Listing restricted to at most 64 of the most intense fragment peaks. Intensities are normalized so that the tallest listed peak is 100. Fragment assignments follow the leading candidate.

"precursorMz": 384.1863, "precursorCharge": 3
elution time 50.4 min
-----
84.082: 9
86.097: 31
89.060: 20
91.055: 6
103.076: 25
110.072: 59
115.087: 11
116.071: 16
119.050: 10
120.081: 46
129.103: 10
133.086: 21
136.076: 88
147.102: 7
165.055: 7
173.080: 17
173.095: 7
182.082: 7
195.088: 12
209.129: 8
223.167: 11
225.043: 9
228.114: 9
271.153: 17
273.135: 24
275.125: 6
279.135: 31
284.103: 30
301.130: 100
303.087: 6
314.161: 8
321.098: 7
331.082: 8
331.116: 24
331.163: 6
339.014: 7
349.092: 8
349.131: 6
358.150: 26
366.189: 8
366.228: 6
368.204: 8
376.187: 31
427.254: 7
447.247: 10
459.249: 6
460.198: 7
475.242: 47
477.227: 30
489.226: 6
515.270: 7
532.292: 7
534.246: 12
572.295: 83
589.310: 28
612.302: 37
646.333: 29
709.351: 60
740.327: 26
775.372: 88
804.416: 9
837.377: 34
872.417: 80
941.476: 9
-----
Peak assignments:
182.082	y1
279.135	y2
376.187	y3
532.292	y4
589.310	y5
646.333	y6
301.130	b2
358.150	b3
775.372	b7
872.417	b8
273.135	a2
195.088	int. HG
271.153	int. GGR
368.204	int. GGRP
110.072	imm H
120.081	imm F
136.076	imm Y
Call: YHGFGGRPPY 0.99
Formula: C55H71N15O13
Calculated mass: 1149.5356 Da
Bond coverage: 8 of 9
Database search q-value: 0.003
Protein match: Enamelin (ENAM, Q9NRM1)
Residues: 205-214
Protein's organism: Homo sapiens

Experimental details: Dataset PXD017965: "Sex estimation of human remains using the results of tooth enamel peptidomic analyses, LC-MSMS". The biological material was derived from Homo sapiens. The study tests whether LC-MS/MS peptidomics of tooth enamel can estimate the sex of human remains by detecting X- and Y-chromosome amelogenin peptides. Teeth from 23 individuals of different archaeological age, preservation state and tooth generation (deciduous and permanent) were acid-etched and analysed. Two teeth were etched three times in succession; the others were etched once. Sample details: material: tooth enamel (archaeological remains). Which protease was used? None; the peptides were measured undigested. Recorded on Q Exactive.